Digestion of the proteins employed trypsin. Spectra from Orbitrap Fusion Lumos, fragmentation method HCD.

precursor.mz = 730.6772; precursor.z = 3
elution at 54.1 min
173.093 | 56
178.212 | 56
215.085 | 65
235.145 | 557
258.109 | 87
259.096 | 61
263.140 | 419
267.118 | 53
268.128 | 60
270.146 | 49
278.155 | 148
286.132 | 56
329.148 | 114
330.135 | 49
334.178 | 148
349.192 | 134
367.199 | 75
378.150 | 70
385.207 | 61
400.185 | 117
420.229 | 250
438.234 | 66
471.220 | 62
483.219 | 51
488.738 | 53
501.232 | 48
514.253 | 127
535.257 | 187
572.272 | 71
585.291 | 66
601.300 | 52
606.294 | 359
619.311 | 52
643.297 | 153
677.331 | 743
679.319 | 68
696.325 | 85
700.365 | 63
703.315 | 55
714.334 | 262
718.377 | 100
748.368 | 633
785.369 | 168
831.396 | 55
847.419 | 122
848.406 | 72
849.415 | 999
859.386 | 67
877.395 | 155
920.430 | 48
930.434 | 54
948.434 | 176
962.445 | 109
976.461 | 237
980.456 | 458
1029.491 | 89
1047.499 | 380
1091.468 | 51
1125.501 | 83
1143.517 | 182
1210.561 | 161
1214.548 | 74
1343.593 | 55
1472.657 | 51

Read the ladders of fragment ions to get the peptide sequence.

A neutral mass of 2189.010 Da follows from the precursor at m/z 730.6772 with charge 3+.

Series: y; read from: C-terminus; start: water plus a proton (19.018):
y2 278.155: +259.137 = a gap that could be K + M
y3 349.192: +71.037 = A
y4 420.229: +71.037 = A
y5 535.257: +115.028 = D
y6 606.294: +71.037 = A
y7 677.331: +71.037 = A
y8 748.368: +71.037 = A
y9 849.415: +101.047 = T
y10 980.456: +131.041 = M
y11 1143.517: +163.061 = Y
y12 1214.548: +71.031 = A
y13 1343.593: +129.045 = E
Taking the last y ion from MH+ leaves 846.42 = a gap, left open

Take a proton (1.007) as the start and read the b series from the N-terminus:
b2 263.140: +262.133 = a gap that could be V + Y
b3 334.178: +71.038 = A
b? 619.311: +285.133 = a gap that could be E + R, or V + W
b? 718.377: +99.066 = V
b? 847.419: +129.042 = E
b? 976.461: +129.042 = E
b? 1047.499: +71.038 = A
b? 1210.561: +163.062 = Y

That gives [gap 262.133]A[gap 285.133]VEEAYMTAAADAA[gap 259.137]; these steps do not settle the rest.

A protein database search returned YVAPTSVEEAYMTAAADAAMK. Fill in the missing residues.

Gap 262.133 -> YV (262.132)
Gap 285.133 -> PTS (285.132)
Gap 259.137 -> MK (259.135)
Total: 2189.002 Da calculated, 2189.010 Da from the precursor.

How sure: 99%
Labelled peaks: y9 849.415, y7 677.331, y8 748.368, a2 235.145, y10 980.456, b2 263.140, b10 1047.499, y6 606.294, y4 420.229, b9 976.461, y5 535.257, y11 1143.517, b11 1210.561, y19^3+ 643.297, y2 278.155, b3 334.178, y3 349.192, PTSVE internal 514.253, b8 847.419, AAAD internal 329.148, y10-H2O 962.445, b7 718.377, b10-H2O 1029.491, AAD internal 258.109, y11-H2O 1125.501, y12 1214.548, y11^2+ 572.272, b7-H2O 700.365, PTSV internal 385.207, EE internal 259.096, y5^2+ 268.128, TA internal 173.093, y13 1343.593, y9-H2O 831.396, b6 619.311, b6-H2O 601.300, y14 1472.657, APT internal 270.146